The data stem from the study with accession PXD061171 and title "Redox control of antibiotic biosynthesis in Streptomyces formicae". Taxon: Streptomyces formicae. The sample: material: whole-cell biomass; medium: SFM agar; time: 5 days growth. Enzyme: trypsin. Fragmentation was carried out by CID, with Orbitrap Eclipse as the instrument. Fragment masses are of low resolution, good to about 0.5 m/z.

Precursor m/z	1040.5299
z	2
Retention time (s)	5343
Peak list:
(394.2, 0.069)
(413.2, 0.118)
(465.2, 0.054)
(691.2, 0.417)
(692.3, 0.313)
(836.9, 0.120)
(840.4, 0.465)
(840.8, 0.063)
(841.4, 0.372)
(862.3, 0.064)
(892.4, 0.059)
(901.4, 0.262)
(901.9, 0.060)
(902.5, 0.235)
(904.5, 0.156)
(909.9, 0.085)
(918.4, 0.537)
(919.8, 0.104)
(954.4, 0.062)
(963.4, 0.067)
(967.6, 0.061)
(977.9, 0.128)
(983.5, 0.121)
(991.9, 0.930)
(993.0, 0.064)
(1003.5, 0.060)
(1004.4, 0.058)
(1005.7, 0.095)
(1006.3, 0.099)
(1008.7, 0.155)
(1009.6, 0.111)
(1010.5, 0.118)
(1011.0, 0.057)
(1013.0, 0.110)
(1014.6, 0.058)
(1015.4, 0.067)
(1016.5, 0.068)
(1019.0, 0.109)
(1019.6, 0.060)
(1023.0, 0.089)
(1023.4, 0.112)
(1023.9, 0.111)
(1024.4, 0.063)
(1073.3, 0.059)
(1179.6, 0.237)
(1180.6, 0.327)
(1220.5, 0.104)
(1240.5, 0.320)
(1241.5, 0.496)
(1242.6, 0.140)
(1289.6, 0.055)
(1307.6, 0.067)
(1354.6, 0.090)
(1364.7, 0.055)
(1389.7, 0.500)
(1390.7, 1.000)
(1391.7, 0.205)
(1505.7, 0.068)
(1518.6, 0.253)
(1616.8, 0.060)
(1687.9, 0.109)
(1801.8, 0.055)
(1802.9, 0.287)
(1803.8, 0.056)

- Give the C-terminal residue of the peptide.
  Tyrosine, written Y.

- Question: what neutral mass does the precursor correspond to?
  2079.045 Da, calculated as (m/z − 1.00728) × 2.

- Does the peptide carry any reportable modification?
  Yes. Modification(s): a TMTpro tag on the N-terminus.

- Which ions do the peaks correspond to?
  y3: 394.2
y4: 465.2
y6: 691.2
y8: 901.4
y9: 1015.4
y12: 1240.5
b5: 840.4
b7: 1008.7
b9: 1179.6
b11: 1389.7
b15: 1801.8
b7 M+1: 1009.6

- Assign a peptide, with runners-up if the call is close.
  1) (+304.21)-TSSFLPAGNPLPEADPY | 99%

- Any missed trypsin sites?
  Missed cleavages: none.